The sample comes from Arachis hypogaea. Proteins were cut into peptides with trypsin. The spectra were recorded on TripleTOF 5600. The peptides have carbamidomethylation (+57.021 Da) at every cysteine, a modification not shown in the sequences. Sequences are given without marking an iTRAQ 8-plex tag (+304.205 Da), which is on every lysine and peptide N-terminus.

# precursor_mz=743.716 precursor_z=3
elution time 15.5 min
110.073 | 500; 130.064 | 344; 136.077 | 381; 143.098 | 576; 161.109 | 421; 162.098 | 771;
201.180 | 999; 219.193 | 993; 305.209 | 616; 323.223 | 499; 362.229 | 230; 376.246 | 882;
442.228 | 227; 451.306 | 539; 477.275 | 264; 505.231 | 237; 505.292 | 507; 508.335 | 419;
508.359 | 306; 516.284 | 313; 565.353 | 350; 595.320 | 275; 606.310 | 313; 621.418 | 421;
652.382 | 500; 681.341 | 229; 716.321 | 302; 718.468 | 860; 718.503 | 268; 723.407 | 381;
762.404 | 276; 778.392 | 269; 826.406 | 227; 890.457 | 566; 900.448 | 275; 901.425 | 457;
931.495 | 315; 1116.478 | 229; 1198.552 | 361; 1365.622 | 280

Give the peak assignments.
intact tag = 305.209; b1 = 376.246; y1 = 451.306; b2 = 505.292; y2 = 508.335; y3 = 621.418; y4 = 718.468; b5 = 890.457

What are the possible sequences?
AEEQQNSASDFPIGK (99%)